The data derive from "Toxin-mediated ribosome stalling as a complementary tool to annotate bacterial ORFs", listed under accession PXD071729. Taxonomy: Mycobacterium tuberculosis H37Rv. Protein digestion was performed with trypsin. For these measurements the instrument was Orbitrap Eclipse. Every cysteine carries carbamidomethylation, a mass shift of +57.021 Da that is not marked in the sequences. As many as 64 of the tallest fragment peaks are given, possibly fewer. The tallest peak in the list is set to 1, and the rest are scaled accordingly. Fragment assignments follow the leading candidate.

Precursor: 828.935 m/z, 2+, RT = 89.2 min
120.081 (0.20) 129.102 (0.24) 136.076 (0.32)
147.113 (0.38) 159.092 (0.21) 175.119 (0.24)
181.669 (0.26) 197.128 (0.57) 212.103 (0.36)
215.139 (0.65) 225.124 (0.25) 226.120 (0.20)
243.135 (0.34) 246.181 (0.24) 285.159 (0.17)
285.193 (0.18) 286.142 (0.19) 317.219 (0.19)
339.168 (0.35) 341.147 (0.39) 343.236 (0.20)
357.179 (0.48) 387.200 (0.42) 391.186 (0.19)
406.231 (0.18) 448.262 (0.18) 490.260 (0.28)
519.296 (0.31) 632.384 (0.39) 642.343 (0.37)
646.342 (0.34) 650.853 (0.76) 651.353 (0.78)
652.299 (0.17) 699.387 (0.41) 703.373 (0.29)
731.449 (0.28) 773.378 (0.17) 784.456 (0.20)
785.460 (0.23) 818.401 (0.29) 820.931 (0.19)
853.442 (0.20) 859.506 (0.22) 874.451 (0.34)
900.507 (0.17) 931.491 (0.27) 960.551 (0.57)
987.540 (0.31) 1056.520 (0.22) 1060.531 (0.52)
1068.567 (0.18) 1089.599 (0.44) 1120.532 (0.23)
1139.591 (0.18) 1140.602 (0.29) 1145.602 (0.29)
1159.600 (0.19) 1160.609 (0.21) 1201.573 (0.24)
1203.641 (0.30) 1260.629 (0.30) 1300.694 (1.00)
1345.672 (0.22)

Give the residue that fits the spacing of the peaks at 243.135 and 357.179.
Taking the difference yields 114.044, in agreement with asparagine (N), residue mass 114.043.

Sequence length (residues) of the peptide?
Residues: 15.

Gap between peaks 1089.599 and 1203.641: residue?
Observed difference: 114.042. Matching residue: asparagine (N). Residue mass: 114.043.

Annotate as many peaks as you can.
y(1) +K at 147.113, y(2) +V at 246.181, y(3) +A at 317.219, y(4) +M at 448.262, y(5) +A at 519.296, y(6) +L at 632.384, y(7) +V at 731.449, y(8) +Q at 859.506, y(9) +T at 960.551, y(10) +E at 1089.599, y(11) +N at 1203.641, y(12) +P at 1300.694, y(12)^2 at 650.853, b(2) +EL at 243.135, b(3) +N at 357.179, y(1)-H2O at 129.102, y(12)-NH3^2 at 642.343, b(2)-H2O at 225.124, b(3)-H2O at 339.168, a(2) at 215.139, int(PNE) at 341.147, y(12)^2 isotope at 651.353

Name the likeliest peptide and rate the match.
ELNPNETQVLAMAVK (very high)
Apparently also in the isolation window: IAGGVDSALDIGVVDEK, 2+, precursor 829.44. Ions: y(3) at 391.186, y(6) at 646.342, y(8) at 874.451, y(9) at 987.540, y(11) at 1145.602, y(12) at 1260.629